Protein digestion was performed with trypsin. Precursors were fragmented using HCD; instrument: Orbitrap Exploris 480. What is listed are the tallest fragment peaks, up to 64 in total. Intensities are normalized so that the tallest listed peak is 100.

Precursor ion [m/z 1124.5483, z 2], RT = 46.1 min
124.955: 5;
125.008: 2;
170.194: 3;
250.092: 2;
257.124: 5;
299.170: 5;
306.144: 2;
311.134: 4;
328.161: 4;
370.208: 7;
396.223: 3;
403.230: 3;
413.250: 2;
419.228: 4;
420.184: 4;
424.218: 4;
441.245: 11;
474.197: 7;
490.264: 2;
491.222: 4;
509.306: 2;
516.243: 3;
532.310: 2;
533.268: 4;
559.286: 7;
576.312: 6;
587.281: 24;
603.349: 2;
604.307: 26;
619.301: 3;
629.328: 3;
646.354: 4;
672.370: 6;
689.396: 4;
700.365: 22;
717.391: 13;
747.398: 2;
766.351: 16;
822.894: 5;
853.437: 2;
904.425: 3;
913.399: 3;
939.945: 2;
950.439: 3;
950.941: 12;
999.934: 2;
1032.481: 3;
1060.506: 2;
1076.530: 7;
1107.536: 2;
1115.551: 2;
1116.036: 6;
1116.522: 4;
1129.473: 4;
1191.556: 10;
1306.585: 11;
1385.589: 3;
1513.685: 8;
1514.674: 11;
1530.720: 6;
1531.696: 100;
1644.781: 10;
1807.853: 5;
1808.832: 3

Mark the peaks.
403.23 is y3 +QQK | 619.30 is y5 +TD | 747.40 is y6 +K | 1076.53 is y9 +NTN | 1191.56 is y10 +D | 1306.59 is y11 +N[Deamidated] | 1531.70 is y13 +PQ | 766.35 is y13++ | 1644.78 is y14 +I | 822.89 is y14++ | 1807.85 is y15 +Y | 904.43 is y15++ | 939.95 is y16++ +A | 1032.48 is y18++ +NA | 299.17 is b3 +LAN | 370.21 is b4 +A | 441.25 is b5 +A | 604.31 is b6 +Y | 717.39 is b7 +I | 1513.69 is y13-H2O | 1514.67 is y13-NH3 | 424.22 is b5-NH3 | 587.28 is b6-NH3 | 700.37 is b7-NH3 | 413.25 is a5 | 576.31 is a6 | 689.40 is a7 | 1116.04 is precursor-NH3++ | 257.12 is int QQ | 306.14 is int AAY | 328.16 is int ANAA | 419.23 is int AAYI | 420.18 is int NAAY

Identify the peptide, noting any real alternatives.
LANAAYIPQN[Deamidated]DNTNKTDQQK (firm)

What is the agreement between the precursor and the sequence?
The error is +2.4 ppm, given a calculated m/z of 1124.5457.